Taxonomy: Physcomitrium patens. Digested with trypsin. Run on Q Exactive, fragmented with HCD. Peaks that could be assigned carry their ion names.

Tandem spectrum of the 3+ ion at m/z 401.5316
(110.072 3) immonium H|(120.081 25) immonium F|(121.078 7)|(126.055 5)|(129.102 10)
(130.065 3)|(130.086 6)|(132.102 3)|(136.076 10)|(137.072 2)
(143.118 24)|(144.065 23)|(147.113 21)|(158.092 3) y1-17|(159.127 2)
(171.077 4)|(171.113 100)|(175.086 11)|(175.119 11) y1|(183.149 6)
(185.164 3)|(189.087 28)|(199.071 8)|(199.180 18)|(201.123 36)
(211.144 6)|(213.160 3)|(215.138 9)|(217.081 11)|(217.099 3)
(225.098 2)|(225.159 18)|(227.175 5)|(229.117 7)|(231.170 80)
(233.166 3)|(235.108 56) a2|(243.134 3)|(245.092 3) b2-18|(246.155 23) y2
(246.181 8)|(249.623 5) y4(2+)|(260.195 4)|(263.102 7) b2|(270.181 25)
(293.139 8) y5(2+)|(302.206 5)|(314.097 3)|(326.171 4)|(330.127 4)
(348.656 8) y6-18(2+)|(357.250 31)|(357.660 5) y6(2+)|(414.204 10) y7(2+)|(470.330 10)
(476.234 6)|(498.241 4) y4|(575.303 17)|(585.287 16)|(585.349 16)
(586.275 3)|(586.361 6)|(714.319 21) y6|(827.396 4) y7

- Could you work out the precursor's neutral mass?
  It comes to 1201.573 Da, via (m/z − 1.00728) × 3.

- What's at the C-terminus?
  R = arginine.

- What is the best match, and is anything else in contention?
  DFIIESHDAR
Chance of being right: 99%

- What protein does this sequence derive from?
  Hydroperoxide lyase (hpl, Q8L6G1), residues 415 to 424.

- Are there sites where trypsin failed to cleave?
  Missed sites: 0.

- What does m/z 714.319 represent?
  m/z 714.319 corresponds to y6, i.e. the last 6 residues (ESHDAR), charge 1+.

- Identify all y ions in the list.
  y1, y2, y4, y5, y6 and y7.